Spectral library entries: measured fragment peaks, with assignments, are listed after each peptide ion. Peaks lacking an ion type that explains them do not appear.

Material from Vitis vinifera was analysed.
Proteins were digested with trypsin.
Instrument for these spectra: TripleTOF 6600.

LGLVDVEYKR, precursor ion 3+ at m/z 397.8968
143.118,173 (a2); 454.739,321 (y7^2); 466.266,25 (y3); 539.797,999 (y9^2); 595.331,173 (y4); 694.383,173 (y5)
809.435,173 (y6); 908.467,173 (y7)
Confidence: 0.99

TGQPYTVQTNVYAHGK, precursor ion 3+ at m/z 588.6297
101.071,974 (imm Q); 110.072,108 (imm H); 129.102,66 (y1-H2O); 131.080,185 (a2); 136.075,177 (imm Y); 159.076,498 (b2)
186.087,118 (internal-GQ); 201.120,54 (internal-TV); 204.132,142 (y2); 233.127,384 (internal-PY-CO); 259.138,95 (a3); 261.122,219 (internal-PY)
287.134,473 (b3); 341.193,235 (y3); 344.160,157 (internal-QTN); 362.169,197 (internal-PYT); 363.168,43 (internal-PYT isotope); 412.227,228 (y4)
443.228,90 (internal-VQTN); 461.242,86 (internal-PYTV); 500.250,67 (y9-H2O^2); 558.797,70 (y10^2); 575.290,315 (y5); 609.318,101 (y11^2)
630.302,45 (b6-H2O); 648.313,66 (b6); 674.355,104 (y6); 690.843,177 (y12^2); 730.360,171 (b7-NH3); 730.872,154 (y13-NH3^2)
739.381,999 (y13^2); 788.407,176 (y7); 794.390,66 (y14-H2O^2); 889.452,309 (y8); 999.490,55 (y9-H2O); 1000.488,142 (y9-NH3)
1017.512,254 (y9); 1116.574,161 (y10); 1117.563,47 (y10 isotope); 1117.591,55 (y10 isotope); 1217.638,183 (y11); 1218.626,95 (y11 isotope)
1380.661,42 (y12)
Confidence: 0.99

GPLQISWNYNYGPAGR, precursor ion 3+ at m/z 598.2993
127.086,123 (a2); 136.075,999 (imm Y); 155.080,186 (b2); 158.094,33 (y1-NH3); 159.091,131 (imm W); 175.119,54 (y1)
200.619,131 (y4^2); 232.140,60 (y2); 240.170,47 (a3); 242.149,48 (internal-LQ); 246.124,56 (internal-SW-CO); 250.118,73 (internal-NY-CO)
268.166,107 (b3); 274.117,74 (internal-SW); 278.112,129 (internal-NY); 301.129,42 (internal-WN); 303.177,96 (y3); 339.202,102 (internal-PLQ)
368.226,28 (a4); 379.195,46 (b4-NH3); 383.202,42 (y4-NH3); 388.160,60 (internal-SWN); 396.223,195 (b4); 397.221,38 (b4 isotope)
400.229,525 (y4); 440.222,44 (y5-NH3); 457.251,895 (y5); 481.313,46 (a5); 492.282,58 (b5-NH3); 509.311,139 (b5)
596.340,48 (b6); 620.313,467 (y6); 717.328,156 (y7-NH3); 734.357,335 (y7); 764.405,27 (b7-H2O); 782.414,41 (b7)
878.453,48 (b8-H2O); 879.442,62 (b8-NH3); 880.394,70 (y8-NH3); 896.460,141 (b8); 994.436,32 (y9-NH3); 1173.556,38 (b10)
Confidence: 0.99

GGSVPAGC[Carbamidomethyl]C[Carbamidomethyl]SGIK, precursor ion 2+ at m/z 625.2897
115.052,17 (b2); 129.102,32 (y1-H2O); 130.088,17 (y1-NH3); 133.045,17 (imm C(cam)); 141.103,184 (internal-PA-CO); 147.111,32 (y1)
169.096,47 (internal-PA); 184.071,85 (b3-H2O); 202.086,142 (b3); 226.115,17 (internal-PAG); 273.158,177 (a4); 283.140,258 (b4-H2O)
301.147,95 (b4); 317.222,17 (y3); 398.200,17 (b5); 404.255,32 (y4); 426.695,17 (y8^2); 451.233,17 (b6-H2O)
469.235,17 (b6); 475.217,538 (y9^2); 724.309,47 (y6); 781.325,175 (y7); 852.375,154 (y8); 853.392,63 (y8 isotope)
931.418,32 (y9-H2O); 949.425,999 (y9)
Confidence: 0.99

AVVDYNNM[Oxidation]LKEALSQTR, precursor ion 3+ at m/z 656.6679
136.077,368 (imm Y); 143.117,999 (a2); 171.110,368 (b2); 491.251,368 (y4); 653.850,368 (y11^2); 710.852,683 (y12^2)
804.406,368 (y7); 817.901,368 (y14-CH4SO^2); 849.895,683 (y14^2); 867.433,683 (y15-CH4SO^2); 899.435,683 (y15^2); 932.492,683 (y8)
Confidence: 0.99